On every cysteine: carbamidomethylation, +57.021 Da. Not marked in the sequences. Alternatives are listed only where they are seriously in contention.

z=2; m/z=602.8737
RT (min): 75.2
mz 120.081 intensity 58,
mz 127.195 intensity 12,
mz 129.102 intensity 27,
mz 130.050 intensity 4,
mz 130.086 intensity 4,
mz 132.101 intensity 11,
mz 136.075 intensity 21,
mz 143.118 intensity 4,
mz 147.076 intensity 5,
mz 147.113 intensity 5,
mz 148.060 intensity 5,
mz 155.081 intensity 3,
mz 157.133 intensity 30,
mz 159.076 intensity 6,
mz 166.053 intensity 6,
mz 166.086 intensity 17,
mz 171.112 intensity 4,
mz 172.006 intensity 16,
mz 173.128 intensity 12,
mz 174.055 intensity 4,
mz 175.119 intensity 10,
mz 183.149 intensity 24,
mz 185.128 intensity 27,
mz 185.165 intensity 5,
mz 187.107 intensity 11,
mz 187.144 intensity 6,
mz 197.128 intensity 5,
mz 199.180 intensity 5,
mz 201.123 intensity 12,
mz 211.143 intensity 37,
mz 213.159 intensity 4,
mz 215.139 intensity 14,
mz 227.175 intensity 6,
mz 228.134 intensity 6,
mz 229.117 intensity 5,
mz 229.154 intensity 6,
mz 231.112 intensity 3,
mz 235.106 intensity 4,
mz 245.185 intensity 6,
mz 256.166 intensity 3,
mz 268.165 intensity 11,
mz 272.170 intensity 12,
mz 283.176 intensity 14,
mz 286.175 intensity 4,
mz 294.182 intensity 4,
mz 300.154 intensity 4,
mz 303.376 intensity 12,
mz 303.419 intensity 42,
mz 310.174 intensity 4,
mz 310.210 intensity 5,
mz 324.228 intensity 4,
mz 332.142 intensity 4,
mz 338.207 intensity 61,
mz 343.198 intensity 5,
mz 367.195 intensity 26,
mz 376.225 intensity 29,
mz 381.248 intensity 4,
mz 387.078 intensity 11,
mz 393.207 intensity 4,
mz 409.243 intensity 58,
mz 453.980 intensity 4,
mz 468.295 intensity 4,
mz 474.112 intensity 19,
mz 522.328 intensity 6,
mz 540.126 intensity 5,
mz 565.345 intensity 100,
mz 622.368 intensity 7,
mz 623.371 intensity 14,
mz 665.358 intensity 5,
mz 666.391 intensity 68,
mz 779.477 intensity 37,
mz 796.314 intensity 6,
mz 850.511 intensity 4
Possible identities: {"QILALTPPVPR": 0.75, "QLLALTPPVPR": 0.25}
The sequence fits with Ile and with Leu.
Measured neutral mass: 1203.733 Da
Marked peaks (best match): y1 = 175.12, y2 = 272.17, y4 = 468.30, y5 = 565.35, y5 2+ = 283.18, y6 = 666.39, y7 = 779.48, y8 = 850.51, b3-NH3 = 338.21, b4-NH3 = 409.24, b5-NH3 = 522.33, b6-NH3 = 623.37, int(ALT-H2O) = 268.17, int(ALT) = 286.18, int(PPV) = 294.18

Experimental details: The sample derives from Stylophora pistillata. Experimental condition: material: whole body tissue; treatment: seawater pCO2 ~480 ppm (control); time: 62 days; medium: seawater at 28 C; method: Q Exactive HF, label-free. Digestion: trypsin. Fragmentation type: HCD.